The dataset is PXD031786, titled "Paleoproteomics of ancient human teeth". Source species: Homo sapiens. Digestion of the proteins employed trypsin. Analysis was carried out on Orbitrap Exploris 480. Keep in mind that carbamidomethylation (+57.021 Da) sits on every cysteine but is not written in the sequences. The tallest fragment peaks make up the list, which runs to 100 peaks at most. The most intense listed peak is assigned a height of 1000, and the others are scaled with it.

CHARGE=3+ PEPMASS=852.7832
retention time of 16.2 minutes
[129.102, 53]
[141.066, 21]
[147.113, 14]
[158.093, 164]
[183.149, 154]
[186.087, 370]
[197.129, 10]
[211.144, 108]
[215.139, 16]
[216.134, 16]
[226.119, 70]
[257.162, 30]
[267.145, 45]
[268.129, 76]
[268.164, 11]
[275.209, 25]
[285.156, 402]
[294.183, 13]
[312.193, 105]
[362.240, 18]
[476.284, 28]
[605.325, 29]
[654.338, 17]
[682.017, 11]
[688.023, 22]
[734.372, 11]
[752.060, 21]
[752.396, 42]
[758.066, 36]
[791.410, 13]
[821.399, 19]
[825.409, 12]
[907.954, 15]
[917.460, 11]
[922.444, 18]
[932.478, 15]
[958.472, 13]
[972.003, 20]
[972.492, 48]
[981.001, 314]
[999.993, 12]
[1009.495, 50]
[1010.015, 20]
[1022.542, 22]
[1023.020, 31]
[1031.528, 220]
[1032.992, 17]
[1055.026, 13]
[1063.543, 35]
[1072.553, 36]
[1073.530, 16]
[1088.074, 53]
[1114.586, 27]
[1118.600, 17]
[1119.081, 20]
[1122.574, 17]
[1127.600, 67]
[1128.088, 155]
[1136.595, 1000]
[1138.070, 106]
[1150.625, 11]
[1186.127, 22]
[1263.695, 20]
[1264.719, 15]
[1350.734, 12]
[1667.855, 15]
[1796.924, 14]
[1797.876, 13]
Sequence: NAVPITPTLNREQLSTSEENSKK
Conf.: 99%
Competing matches: nothing close
Mods: none
Elemental formula: C107H182N32O40
Calculated monoisotopic mass: 2555.3191 Da
Explained intensity: 82%
Backbone bonds with an ion: 16 of 22
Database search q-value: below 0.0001
Protein match: Alpha-S2-casein (CSN1S2, P02663)
Protein's organism: Bos taurus
Observed mass: 2555.328 Da
Peak assignments: 129.102 y1-H2O; 147.113 y1; 158.093 a2; 183.149 PI-CO internal; 186.087 b2; 197.129 VP internal; 211.144 PI internal; 215.139 IT internal; 216.134 SK internal; 257.162 a3; 267.145 b3-H2O; 268.129 b3-NH3; 268.164 AVP internal; 275.209 y2; 285.156 b3; 294.183 PIT-H2O internal; 312.193 PIT internal; 362.240 y3; 476.284 y4; 605.325 y5; 734.372 y6; 758.066 y20+++; 821.399 y7; 825.409 y14++; 922.444 y8; 932.478 y16++; 972.003 y17-H2O++; 972.492 y17-NH3++; 981.001 y17++; 1023.020 y18-NH3++; 1031.528 y18++; 1088.074 y19++; 1122.574 y10; 1128.088 y20-NH3++; 1136.595 y20++; 1186.127 y21++